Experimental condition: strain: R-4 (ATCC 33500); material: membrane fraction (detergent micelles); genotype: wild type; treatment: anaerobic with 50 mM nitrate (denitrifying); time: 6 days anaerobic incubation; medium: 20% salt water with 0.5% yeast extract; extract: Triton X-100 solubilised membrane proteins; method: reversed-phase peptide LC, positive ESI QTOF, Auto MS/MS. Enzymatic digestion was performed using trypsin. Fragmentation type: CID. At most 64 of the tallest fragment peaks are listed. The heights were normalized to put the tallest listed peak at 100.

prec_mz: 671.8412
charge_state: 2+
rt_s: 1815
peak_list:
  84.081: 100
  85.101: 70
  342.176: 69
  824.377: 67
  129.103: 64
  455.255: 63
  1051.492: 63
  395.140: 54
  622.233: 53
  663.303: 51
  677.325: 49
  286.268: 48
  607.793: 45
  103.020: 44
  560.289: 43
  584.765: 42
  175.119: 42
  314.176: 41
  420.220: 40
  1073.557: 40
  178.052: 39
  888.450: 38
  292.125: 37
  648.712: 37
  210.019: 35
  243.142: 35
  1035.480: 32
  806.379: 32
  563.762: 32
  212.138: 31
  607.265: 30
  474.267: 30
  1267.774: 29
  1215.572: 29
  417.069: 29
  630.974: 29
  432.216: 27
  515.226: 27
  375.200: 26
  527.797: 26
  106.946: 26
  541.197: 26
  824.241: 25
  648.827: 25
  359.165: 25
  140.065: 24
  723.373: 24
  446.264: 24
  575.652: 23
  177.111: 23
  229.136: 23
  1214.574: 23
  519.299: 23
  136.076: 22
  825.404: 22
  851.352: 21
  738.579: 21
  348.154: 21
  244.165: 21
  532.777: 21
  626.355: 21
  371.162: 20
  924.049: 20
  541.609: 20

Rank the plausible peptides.
KYQVFGEQSTR 99%

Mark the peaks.
- 175.119: y1
- 677.325: y6
- 824.377: y7
- 1214.574: y10
- 607.793: y10^2
- 420.220: b3
- 519.299: b4
- 723.373: b6
- 806.379: y7-18
- 84.081: Imm-K-17
- 136.076: Imm-Y
- 1215.572: y10 13C

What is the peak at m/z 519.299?
For m/z 519.299, the assignment is b4: the first 4 residues (KYQV), charge 1+.

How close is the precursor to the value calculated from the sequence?
The m/z should be 671.8411 in theory, so the error is +0.1 ppm.

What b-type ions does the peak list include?
b3, b4 and b6.